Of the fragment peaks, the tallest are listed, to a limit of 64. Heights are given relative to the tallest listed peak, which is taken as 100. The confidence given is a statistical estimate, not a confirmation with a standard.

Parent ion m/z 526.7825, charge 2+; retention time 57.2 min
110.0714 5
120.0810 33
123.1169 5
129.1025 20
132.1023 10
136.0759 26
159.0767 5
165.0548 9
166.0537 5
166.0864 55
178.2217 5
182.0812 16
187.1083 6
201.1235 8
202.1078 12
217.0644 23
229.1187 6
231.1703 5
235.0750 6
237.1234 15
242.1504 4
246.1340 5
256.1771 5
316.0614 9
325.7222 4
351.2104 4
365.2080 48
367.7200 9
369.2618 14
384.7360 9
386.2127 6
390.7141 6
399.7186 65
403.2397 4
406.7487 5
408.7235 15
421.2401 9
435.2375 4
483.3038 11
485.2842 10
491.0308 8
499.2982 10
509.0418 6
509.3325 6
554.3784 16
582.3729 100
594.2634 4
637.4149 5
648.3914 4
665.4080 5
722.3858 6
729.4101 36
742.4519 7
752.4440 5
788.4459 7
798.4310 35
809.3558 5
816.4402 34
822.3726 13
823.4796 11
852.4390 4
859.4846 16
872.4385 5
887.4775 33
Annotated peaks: 120.0810 [Imm-F]; 159.0767 [int(SA)]; 166.0864 [y1]; 217.0644 [int(M[Oxidation]S-18)]; 235.0750 [int(M[Oxidation]S)]; 237.1234 [y2]; 256.1771 [b2]; 365.2080 [b7^2+]; 369.2618 [b3]; 399.7186 [b8-18^2+]; 408.7235 [b8^2+]; 435.2375 [b9-18^2+]; 483.3038 [b5]; 554.3784 [a6]; 582.3729 [b6]; 665.4080 [b7-64]; 729.4101 [b7]; 752.4440 [b8-64]; 788.4459 [a8]; 798.4310 [b8-18]; 816.4402 [b8]; 823.4796 [b9-64]; 859.4846 [a9]; 887.4775 [b9]
ID: RVLGGVM[Oxidation]SAF
Probability: 0.99
Modified residues: oxidation on M7 | Calculated mass: 1051.5485 Da | Error: +1.9 ppm | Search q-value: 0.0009 | From protein: Apolipoprotein L6 (APOL6, Q9BWW8)

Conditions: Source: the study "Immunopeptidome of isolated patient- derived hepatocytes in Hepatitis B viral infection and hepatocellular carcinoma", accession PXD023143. The origin of the sample is Homo sapiens. Conditions of this sample: extract: HLA-I bound peptides (immunoprecipitation). Note that the peptides were measured with no protease digestion. Instrument: Orbitrap Fusion Lumos, HCD.